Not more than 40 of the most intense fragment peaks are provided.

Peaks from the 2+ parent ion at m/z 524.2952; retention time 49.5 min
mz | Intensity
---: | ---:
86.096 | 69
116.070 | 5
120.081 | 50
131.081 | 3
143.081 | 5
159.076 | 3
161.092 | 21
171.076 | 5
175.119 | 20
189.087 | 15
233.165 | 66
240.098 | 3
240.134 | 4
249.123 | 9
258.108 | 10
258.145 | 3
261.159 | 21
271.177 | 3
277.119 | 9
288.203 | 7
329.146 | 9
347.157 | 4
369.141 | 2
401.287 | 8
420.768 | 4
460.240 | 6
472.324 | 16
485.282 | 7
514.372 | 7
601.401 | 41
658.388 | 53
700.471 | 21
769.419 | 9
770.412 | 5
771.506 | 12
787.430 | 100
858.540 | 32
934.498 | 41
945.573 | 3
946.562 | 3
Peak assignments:
y1 +R 175.119
y2 +L 288.203
y3 +L 401.287
y4 +A 472.324
y6 +GE 658.388
y7 +E 787.430
y8 +F 934.498
b2 +IF 261.159
y2-NH3 271.177
y7-H2O 769.419
a2 233.165
internal GEA-H2O 240.098
internal FE-CO 249.123
internal GEA 258.108
internal FE 277.119
Imm-L/I 86.096
Imm-F 120.081
Best hit: IFEGEALLR
Confidence in the match: 99%
Mass error: -0.2 ppm
Matched intensity: 70%
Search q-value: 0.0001
Neutral mass: 1046.576 Da
Probable co-eluting peptide: TSSAVSLILR, charge 2, m/z 523.81; its peaks: b2 189.087, b4 347.157, y4 514.372, y5 601.401, y6 700.471, y7 771.506, y8 858.540, y9 945.573

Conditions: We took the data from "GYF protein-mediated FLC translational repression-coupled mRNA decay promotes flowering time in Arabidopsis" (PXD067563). The sample is from Arabidopsis thaliana. Experimental condition: material: seedlings; time: 1 week old; genotype: wild type; treatment: GFP-Trap pull-down; extract: GFP-Trap immunoprecipitate, on-bead digest. The digestion used trypsin. Spectra were recorded on Orbitrap Eclipse using HCD fragmentation.